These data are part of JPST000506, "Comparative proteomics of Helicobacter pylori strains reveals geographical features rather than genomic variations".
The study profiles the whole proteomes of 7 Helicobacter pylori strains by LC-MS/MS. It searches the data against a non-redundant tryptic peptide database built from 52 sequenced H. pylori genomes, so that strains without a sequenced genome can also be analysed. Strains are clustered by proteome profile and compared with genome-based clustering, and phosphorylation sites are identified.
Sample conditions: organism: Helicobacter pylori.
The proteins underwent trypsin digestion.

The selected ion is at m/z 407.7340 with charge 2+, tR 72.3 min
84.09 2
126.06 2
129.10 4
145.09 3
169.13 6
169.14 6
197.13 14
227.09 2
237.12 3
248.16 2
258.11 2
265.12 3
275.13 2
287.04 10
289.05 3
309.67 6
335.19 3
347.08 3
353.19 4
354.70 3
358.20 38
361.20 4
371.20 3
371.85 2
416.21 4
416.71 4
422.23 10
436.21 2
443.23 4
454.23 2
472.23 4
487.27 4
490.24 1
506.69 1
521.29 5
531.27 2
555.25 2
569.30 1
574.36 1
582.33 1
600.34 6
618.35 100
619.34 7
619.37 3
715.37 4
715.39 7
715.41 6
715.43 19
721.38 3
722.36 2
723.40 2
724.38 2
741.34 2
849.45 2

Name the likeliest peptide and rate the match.
VPPVSSTK, very high

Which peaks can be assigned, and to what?
618.35 [y_6], 358.20 [y_7 2+], 197.13 [b_2], 422.23 [y_4], 715.39 [y_7], 309.67 [y_6 2+], 600.34 [y_6-H2O], 169.13 [a_2], 521.29 [y_5], 472.23 [int. PVSST], 129.10 [y_1-H2O], 335.19 [y_3], 248.16 [y_2]

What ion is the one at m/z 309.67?
The ion observed at m/z 309.67 is y_6 2+. It represents the last 6 residues (PVSSTK), charge 2+.